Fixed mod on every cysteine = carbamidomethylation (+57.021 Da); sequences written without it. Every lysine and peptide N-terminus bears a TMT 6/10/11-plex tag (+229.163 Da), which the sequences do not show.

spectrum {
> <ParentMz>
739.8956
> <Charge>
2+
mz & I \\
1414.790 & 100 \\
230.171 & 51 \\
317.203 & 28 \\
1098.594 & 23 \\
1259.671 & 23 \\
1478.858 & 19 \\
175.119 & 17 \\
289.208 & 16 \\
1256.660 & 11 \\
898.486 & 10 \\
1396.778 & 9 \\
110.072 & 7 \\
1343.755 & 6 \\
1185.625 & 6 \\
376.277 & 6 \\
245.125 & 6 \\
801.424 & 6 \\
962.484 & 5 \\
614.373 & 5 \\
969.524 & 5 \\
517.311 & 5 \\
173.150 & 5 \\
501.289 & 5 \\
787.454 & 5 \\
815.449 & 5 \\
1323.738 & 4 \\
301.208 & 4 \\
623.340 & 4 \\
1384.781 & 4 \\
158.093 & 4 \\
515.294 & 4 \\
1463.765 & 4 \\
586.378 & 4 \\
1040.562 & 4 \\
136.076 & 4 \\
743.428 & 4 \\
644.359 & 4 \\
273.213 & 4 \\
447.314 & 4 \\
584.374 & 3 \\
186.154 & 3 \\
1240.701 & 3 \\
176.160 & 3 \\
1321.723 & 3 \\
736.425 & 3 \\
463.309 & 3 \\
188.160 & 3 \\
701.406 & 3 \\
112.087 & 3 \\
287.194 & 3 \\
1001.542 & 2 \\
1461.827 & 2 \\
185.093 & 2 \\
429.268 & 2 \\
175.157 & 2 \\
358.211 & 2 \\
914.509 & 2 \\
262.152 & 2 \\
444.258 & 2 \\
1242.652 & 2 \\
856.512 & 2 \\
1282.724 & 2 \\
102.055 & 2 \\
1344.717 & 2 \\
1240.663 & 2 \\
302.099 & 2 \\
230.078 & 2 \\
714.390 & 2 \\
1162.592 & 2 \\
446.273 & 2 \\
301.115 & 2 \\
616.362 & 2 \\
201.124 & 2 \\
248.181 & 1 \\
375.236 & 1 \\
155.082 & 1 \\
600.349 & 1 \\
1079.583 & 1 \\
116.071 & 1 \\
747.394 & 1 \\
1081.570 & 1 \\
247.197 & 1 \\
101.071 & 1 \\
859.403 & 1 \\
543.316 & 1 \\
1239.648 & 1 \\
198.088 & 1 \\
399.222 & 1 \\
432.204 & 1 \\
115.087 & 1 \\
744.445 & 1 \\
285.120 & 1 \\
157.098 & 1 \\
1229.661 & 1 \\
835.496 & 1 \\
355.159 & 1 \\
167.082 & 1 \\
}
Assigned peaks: 175.119 = y1; 262.152 = y2; 375.236 = y3; 446.273 = y4; 517.311 = y5; 1162.592 = y11; 317.203 = b1; 501.289 = b3; 614.373 = b4; 701.406 = b5; 815.449 = b6; 962.484 = b7; 158.093 = y1-NH3; 245.125 = y2-NH3; 358.211 = y3-NH3; 600.349 = y6-CH4SO; 714.390 = y7-CH4SO; 801.424 = y8-CH4SO; 914.509 = y9-CH4SO; 1001.542 = y10-CH4SO; 1098.594 = y11-CH4SO; 898.486 = b7-CH4SO; 969.524 = b8-CH4SO; 1040.562 = b9-CH4SO; 289.208 = a1; 586.378 = a4; 787.454 = a6; 112.087 = imm R-NH3; 230.171 = whole tag
Leading candidate: SPSISNM(+15.99)AALSR - firm
Modifications: oxidation on M7; Mass error: +0.3 ppm; Intensity explained: 41%; Bonds covered: 10 of 11; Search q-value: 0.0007; Protein match: Anaphase-promoting complex subunit 1 (ANAPC1, Q9H1A4); Protein positions: 341-352; Neutral mass: 1477.777 Da

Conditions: In terms of species, the sample is from Homo sapiens. Protease used: trypsin. Which instrument? Q Exactive HF-X. Fragment m/z values are singly charged equivalents where a charge could be assigned, and as recorded otherwise.